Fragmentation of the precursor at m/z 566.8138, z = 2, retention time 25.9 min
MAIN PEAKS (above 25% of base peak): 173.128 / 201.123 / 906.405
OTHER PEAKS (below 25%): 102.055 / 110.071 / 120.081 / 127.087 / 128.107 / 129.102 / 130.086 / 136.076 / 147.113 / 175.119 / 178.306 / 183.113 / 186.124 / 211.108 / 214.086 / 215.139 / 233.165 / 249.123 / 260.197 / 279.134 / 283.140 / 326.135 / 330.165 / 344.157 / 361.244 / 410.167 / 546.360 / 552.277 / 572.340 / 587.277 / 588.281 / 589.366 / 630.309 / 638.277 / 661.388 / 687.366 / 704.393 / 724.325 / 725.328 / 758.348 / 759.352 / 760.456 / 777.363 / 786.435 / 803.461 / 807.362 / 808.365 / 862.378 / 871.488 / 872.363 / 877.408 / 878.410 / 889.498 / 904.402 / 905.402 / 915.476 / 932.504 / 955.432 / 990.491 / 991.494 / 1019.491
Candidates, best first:
1) SIEVDGK[Carbamyl]TIK (probable, 90%)
Mods: carbamylation on K7
Precursor mass error: -0.4 ppm
Intensity explained: 42%
Bonds covered: 7 of 9
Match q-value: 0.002
From protein: RAB11a member RAS oncogene family (D2DSG6)
Location: 52-61
Observed mass: 1131.613 Da
Order not fixed by the main ion series: S1-I2, G6-K7
Ions assigned:
102.06 imm E
129.10 y1-H2O
130.09 y1-NH3
147.11 y1
173.13 a2
183.11 b2-H2O
201.12 b2
260.20 y2
330.17 b3
344.16 internal DGK[Carbamyl]
361.24 y3
572.34 y5-NH3
589.37 y5
687.37 y6-NH3
704.39 y6
786.44 y7-NH3
803.46 y7
915.48 y8-NH3
932.50 y8

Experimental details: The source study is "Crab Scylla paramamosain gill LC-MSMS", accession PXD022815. Sample: Scylla paramamosain. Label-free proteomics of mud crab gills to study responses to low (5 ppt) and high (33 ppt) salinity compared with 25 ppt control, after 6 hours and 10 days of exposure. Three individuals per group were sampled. Gill proteins extracted with 8 M urea and sonication, cleaned up, separated by SDS-PAGE in five fractions, in-gel trypsin digestion, fractions pooled; C18 nanoLC with 194 min gradient on Orbitrap Fusion Lumos, DDA HCD; MaxQuant LFQ. Enzymatic digestion was performed using trypsin. Fragmentation was carried out by HCD, with Orbitrap Fusion Lumos as the instrument.